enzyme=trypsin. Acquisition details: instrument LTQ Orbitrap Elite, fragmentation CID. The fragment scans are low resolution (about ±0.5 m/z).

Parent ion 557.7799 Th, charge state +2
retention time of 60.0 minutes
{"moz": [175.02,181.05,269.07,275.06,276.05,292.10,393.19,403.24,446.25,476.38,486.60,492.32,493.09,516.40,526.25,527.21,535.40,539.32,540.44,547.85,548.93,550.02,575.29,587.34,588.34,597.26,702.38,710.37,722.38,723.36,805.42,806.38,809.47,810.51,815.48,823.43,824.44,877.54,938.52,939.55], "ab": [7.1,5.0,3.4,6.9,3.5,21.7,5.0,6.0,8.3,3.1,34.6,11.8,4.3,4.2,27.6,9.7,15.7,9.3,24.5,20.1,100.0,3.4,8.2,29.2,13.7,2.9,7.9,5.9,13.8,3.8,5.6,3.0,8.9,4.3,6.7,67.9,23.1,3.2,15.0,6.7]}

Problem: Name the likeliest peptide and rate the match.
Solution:
- YQTFEGLTR (prob. 99%)

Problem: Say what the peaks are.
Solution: 175.02 y1, 446.25 y4, 575.29 y5, 722.38 y6, 823.43 y7, 476.38 y8 2+, 292.10 b2, 393.19 b3, 805.42 y7-H2O, 403.24 y7-H2O 2+, 275.06 b2-NH3, 548.93 p-H2O 2+, 723.36 y6 13C, 824.44 y7 13C

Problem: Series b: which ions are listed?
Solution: b2 and b3.

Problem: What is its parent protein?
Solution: Oligopeptide transport system substrate-binding protein (HNR31_001697, A0A7W0BXU7), residues 75 to 83.

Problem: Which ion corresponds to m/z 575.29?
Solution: Peak at m/z 575.29, assigned y5: the last 5 residues (EGLTR), charge 1+.